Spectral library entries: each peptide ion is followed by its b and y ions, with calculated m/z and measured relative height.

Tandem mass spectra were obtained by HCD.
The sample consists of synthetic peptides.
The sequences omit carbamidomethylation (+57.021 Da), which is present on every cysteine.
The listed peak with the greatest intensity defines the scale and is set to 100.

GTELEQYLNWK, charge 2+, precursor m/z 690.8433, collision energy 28
147.113 <18> y1
159.076 <27> b2
288.119 <63> b3
333.192 <44> y2
401.203 <22> b4
426.224 <2> y6++
447.235 <80> y3
490.745 <2> y7++
530.246 <14> b5
547.287 <6> y8++
560.319 <47> y4
611.809 <4> y9++
658.304 <7> b6
662.333 <2> y10++
723.382 <65> y5
821.368 <8> b7
851.441 <71> y6
934.452 <6> b8
980.484 <100> y7
1048.495 <2> b9
1093.568 <49> y8
1222.610 <13> y9
1234.574 <2> b10

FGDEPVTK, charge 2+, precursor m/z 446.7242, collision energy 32
147.113 <8> y1
205.097 <21> b2
248.160 <24> y2
320.124 <10> b3
347.229 <3> y3
444.282 <46> y4
449.167 <3> b4
573.324 <20> y5
688.351 <30> y6
745.373 <100> y7

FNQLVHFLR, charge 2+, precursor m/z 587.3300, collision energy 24
175.119 <12> y1
262.119 <25> b2
390.177 <50> b3
435.271 <25> y3
456.774 <25> y7++
503.261 <25> b4
513.796 <50> y8++
572.330 <100> y4
602.330 <12> b5
671.399 <75> y5
739.389 <12> b6
784.483 <50> y6
912.541 <38> y7